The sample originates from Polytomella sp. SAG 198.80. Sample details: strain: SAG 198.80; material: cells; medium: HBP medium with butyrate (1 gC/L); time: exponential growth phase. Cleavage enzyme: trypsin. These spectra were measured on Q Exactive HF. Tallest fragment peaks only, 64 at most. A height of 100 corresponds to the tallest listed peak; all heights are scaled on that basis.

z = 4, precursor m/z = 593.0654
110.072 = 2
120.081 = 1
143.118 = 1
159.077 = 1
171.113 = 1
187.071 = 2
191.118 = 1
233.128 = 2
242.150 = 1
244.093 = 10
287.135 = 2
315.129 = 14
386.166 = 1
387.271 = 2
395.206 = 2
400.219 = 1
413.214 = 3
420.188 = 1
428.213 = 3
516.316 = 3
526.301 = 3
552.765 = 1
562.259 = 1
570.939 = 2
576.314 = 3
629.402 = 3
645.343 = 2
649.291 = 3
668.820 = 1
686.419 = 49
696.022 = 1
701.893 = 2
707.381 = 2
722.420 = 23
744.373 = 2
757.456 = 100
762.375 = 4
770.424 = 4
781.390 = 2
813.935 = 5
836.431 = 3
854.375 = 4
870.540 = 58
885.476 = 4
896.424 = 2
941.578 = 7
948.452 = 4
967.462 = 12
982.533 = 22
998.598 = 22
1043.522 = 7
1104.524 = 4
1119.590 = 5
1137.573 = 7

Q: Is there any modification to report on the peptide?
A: The answer is yes: carbamidomethylation on C6.

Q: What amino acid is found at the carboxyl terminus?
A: It is lysine (K).

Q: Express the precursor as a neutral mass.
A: The value is 2368.232 Da, the product of (m/z − 1.00728) and 4.

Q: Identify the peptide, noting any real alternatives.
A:
- LGIADC[+57.0215]LSHGLLHPYPVLHEK [99%]

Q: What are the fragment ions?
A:
| m/z | ion |
|---|---|
| 110.072 | immonium H |
| 143.118 | a2 |
| 171.113 | b2 |
| 242.150 | int(GIA) |
| 395.206 | y3-H2O |
| 413.214 | y3 |
| 526.301 | y4 |
| 576.314 | int(PVLHE) |
| 696.022 | y18+++ |
| 701.893 | y12++ |
| 707.381 | int(PYPVLH) |
| 722.420 | y6 |
| 770.424 | y13++ |
| 813.935 | y14++ |
| 885.476 | y7 |
| 967.462 | b9 |
| 982.533 | y8 |
| 1043.522 | y18++ |
| 1119.590 | y9 |
| 1137.573 | b11 |

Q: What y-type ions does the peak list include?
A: y3, y4, y6, y7, y8, y9, y12, y13, y14 and y18.

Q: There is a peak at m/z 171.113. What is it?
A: The signal at m/z 171.113 is annotated b2: the first 2 residues (LG), charge 1+.